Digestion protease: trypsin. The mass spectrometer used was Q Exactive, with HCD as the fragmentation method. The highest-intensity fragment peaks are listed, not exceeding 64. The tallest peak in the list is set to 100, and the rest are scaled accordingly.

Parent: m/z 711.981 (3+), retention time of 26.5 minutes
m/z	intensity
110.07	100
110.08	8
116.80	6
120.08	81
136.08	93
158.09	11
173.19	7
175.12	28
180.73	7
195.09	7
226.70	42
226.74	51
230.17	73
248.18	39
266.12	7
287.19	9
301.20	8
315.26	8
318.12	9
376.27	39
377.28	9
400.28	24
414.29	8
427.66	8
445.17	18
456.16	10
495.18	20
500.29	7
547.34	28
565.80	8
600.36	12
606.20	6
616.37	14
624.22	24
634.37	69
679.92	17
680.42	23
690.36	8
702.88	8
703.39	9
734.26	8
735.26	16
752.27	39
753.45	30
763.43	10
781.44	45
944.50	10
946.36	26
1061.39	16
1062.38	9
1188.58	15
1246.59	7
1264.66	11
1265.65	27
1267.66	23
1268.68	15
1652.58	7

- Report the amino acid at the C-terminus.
  Arginine, symbol R.

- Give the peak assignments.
  175.12  y(1)
495.18  y(3)
624.22  y(4)
752.27  y(5)
445.17  y(6) 2+
946.36  y(7)
1061.39  y(8)
287.19  b(1)
400.28  b(2)
547.34  b(3)
634.37  b(4)
781.44  b(5)
944.50  b(6)
1188.58  b(8)
158.09  y(1)-NH3
318.12  y(2)-NH3
734.26  y(5)-H2O
616.37  b(4)-H2O
763.43  b(5)-H2O
753.45  a(5)
195.09  internal-GH
266.12  internal-HQ
110.07  imm. H
120.08  imm. F
136.08  imm. Y
230.17  tag ion
1062.38  y(8) isotope

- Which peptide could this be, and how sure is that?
  1. [+229.1629]-GLFSFYEDGHQEC[+57.0215]C[+57.0215]R, 0.99

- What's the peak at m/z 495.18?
  The m/z 495.18 peak is y(3), meaning the last 3 residues (CCR), charge 1+.

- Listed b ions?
  b1, b2, b3, b4, b5, b6 and b8.